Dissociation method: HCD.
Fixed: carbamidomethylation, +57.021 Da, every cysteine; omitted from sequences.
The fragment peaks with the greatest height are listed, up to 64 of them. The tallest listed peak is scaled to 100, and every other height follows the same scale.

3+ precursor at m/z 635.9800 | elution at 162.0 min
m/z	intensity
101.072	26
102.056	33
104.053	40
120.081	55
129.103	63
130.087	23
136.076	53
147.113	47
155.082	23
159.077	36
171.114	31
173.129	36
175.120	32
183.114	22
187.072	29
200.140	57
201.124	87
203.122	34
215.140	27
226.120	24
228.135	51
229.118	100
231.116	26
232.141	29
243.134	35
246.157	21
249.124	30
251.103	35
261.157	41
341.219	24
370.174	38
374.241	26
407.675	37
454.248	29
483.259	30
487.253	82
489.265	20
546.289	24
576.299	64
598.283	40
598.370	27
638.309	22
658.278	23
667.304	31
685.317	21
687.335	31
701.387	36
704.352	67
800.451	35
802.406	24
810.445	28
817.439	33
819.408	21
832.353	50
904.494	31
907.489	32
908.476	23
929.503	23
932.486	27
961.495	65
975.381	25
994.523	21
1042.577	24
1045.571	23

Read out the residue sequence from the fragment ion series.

A precursor at m/z 635.9800 with charge 3+ means a neutral mass of 1904.918 Da.

y-ion series, C-terminus onward, starting at 19.018 (water plus a proton):
y1 147.113: +128.095 = K
y2 261.157: +114.044 = N
y3 374.241: +113.084 = L/I
y4 489.265: +115.024 = D
y5 576.299: +87.034 = S
y6 704.352: +128.053 = Q
y7 817.439: +113.087 = L/I
y9 961.495: +144.056 = a gap, perhaps G + S
MH+ exceeds the last y ion by 944.43, corresponding to an unresolved gap

Series: b; read from: N-terminus; start: a proton (1.007):
b2 155.082: +154.075 = a gap, perhaps G + P
b4 370.174: +215.092 = a gap, perhaps N + T, or Q + S
b5 483.259: +113.085 = L/I
b6 598.283: +115.024 = D
b7 685.317: +87.034 = S
b8 832.353: +147.036 = M(+15.99)

Given the precursor mass, the b ion at 832.353 and the y ion at 961.495 break bonds that are 113.08 apart: L/I

From these steps alone: [gap 154.075][gap 215.092]LDSM[Oxidation]L[gap 144.056]LQSDLNK. I and L are not distinguished.

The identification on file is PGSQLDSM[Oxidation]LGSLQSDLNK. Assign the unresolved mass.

Gap 154.075 -> PG (154.074)
Gap 215.092 -> SQ (215.091)
Gap 144.056 -> GS (144.053)
Calculated mass 1904.915 Da; observed 1904.918 Da.

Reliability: 99%
Fragment matches:
Imm-Q 101.072
Imm-M 104.053
y1-H2O 129.103
y1-NH3 130.087
y1 147.113
b2 155.082
y2 261.157
b4 370.174
y3 374.241
b5 483.259
y4 489.265
y5 576.299
b6 598.283
b7-H2O 667.304
b7 685.317
y6-NH3 687.335
y6 704.352
y7 817.439
b8 832.353
y9 961.495